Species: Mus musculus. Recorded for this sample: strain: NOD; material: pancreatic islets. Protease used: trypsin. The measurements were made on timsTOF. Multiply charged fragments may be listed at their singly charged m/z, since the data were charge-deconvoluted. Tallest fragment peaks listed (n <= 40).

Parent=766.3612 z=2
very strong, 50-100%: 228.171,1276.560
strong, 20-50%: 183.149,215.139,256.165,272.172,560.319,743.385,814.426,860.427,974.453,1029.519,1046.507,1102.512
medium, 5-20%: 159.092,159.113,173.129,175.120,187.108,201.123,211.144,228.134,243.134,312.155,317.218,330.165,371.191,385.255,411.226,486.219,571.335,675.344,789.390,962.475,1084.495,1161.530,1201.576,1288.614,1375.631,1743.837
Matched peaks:
| m/z | ion |
|---|---|
| 317.218 | y3 |
| 560.319 | y5 |
| 675.344 | y6 |
| 789.390 | y7 |
| 860.427 | y8 |
| 1046.507 | y9 |
| 1161.530 | y10 |
| 1276.560 | y11 |
| 1375.631 | y12 |
| 256.165 | b2 |
| 371.191 | b3 |
| 486.219 | b4 |
| 228.171 | a2 |
| 159.092 | immonium W |
Proposed peptide: [Carbamidomethyl]-VVDDWANDGWGLK - favoured
Precursor neutral mass: 1530.708 Da